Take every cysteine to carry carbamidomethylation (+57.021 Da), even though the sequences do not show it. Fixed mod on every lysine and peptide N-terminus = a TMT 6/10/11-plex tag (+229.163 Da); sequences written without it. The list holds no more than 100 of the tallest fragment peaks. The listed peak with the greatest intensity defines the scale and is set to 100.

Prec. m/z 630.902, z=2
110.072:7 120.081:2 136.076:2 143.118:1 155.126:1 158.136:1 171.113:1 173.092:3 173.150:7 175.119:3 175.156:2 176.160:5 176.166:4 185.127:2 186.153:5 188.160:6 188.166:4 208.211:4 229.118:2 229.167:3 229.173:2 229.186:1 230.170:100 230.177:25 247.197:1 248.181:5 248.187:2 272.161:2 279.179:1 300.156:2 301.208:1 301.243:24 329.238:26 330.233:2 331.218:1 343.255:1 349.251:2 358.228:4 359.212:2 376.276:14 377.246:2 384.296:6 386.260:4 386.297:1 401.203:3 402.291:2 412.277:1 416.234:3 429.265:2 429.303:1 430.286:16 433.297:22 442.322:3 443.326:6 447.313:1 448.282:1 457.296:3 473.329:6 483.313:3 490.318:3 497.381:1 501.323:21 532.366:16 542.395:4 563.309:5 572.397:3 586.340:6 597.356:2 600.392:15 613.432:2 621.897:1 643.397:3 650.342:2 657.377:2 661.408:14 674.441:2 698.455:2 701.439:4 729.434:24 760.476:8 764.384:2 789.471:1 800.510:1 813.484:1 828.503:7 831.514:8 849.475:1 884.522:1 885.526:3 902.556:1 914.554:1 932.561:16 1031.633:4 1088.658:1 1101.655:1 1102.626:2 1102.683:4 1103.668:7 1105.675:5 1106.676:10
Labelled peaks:
AV-CO internal	143.118
AV internal	171.113
TA internal	173.092
VE internal	229.118
cleaved tag	230.170
TAV internal	272.161
AVE internal	300.156
a(1)	301.243
b(1)	329.238
y(1)	376.276
TAVE internal	401.203
a(2)	402.291
b(2)-H2O	412.277
b(2)	430.286
y(2)	433.297
a(3)	473.329
b(3)-H2O	483.313
b(3)	501.323
y(3)	532.366
a(4)	572.397
b(4)	600.392
prec-H2O^2	621.897
y(4)-H2O	643.397
y(4)	661.408
a(5)	701.439
b(5)	729.434
y(5)	760.476
a(6)	800.510
b(6)	828.503
y(6)	831.514
b(7)	885.526
y(7)-H2O	914.554
y(7)	932.561
Matches:
#1 VTAVEVGK, probability 0.99
PTMs: only the fixed ones | Theoretical neutral mass: 1259.7855 Da | Cleavages seen: 7 of 7 | From protein: ATPase MORC2 (MORC2, Q9Y6X9) | Protein positions: 812-819 | Taxon: Homo sapiens | Precursor neutral mass: 1259.789 Da

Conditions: This sample is of Homo sapiens origin. Recorded for this sample: run type: fraction series; material: cells; fraction: 5. Digestion of the proteins employed trypsin. Which instrument and fragmentation? Q Exactive HF and HCD.